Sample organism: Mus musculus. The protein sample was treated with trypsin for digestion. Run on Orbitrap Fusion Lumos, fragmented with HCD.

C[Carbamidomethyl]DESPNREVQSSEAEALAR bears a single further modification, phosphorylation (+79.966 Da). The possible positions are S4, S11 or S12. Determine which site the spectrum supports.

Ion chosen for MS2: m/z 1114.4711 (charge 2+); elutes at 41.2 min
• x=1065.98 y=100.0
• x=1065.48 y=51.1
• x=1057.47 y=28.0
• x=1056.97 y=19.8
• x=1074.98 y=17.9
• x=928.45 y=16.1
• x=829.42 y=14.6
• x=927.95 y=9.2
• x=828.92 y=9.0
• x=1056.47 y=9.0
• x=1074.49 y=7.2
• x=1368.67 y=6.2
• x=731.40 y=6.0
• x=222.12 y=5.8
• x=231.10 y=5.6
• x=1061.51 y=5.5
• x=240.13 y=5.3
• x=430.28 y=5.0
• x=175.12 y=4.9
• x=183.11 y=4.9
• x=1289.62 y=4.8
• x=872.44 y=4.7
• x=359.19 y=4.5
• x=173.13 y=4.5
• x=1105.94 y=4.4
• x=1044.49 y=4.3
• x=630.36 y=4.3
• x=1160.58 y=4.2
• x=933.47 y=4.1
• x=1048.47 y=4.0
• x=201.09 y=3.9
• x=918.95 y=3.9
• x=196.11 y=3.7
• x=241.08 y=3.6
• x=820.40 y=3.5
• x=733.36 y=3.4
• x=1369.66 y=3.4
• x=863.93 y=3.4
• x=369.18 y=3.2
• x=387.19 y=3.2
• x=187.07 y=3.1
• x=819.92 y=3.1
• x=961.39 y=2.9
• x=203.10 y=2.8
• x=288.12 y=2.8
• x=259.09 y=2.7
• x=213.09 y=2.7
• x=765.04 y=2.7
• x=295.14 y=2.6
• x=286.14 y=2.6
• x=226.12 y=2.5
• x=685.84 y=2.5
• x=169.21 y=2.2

S4 carries the modification: C[Carbamidomethyl]DES[Phospho]PNREVQSSEAEALAR. Localization to S4 is in line with y(15)++ at 828.92, y(10) at 1061.51 and y(12) at 1289.62; localization to S11 is not. The signal assigned to y(15)++ at 828.92, y(10) at 1061.51 and y(12) at 1289.62 is compatible with S4 and not with S12.

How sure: 99%
Matched peaks:
| m/z | ion |
|---|---|
| 175.12 | y(1) |
| 288.12 | int. SEA |
| 430.28 | y(4) |
| 630.36 | y(6) |
| 819.92 | y(15)-H2O++ |
| 820.40 | y(15)-NH3++ |
| 828.92 | y(15)++ |
| 829.42 | y(8)-NH3 |
| 927.95 | y(17)-H3PO4++ |
| 928.45 | y(17)-H3PO4++ M+1 |
| 933.47 | y(9) |
| 1044.49 | y(10)-NH3 |
| 1061.51 | y(10) |
| 1065.48 | parent-H3PO4++ |
| 1065.98 | parent-H3PO4++ M+1 |
| 1105.94 | parent-NH3++ |
| 1160.58 | y(11) |
| 1289.62 | y(12) |